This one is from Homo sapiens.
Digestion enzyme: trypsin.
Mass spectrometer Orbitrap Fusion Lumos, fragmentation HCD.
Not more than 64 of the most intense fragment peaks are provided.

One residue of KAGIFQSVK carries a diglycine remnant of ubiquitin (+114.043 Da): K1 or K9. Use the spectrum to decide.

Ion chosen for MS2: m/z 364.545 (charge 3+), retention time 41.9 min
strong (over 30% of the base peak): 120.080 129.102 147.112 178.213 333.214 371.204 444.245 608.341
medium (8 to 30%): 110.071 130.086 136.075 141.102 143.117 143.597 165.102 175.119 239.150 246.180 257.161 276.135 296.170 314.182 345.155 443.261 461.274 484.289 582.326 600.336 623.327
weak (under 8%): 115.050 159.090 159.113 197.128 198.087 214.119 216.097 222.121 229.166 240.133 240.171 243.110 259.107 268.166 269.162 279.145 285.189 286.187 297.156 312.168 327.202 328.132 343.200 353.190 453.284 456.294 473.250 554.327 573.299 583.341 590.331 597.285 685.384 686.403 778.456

Judged by y1 at 147.112, b3 at 371.204 and y5 at 608.341, the fit is to K1 and not to K9. So it is K1: K[+114.0429]AGIFQSVK.

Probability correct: 99%
Peaks accounted for:
147.112	y1
246.180	y2
333.214	y3
461.274	y4
608.341	y5
314.182	b2
371.204	b3
484.289	b4
129.102	y1-H2O
130.086	y1-NH3
443.261	y4-H2O
444.245	y4-NH3
590.331	y5-H2O
296.170	b2-H2O
297.156	b2-NH3
353.190	b3-H2O
286.187	a2
456.294	a4
198.087	QS-H2O internal
216.097	QS internal
276.135	FQ internal
120.080	imm F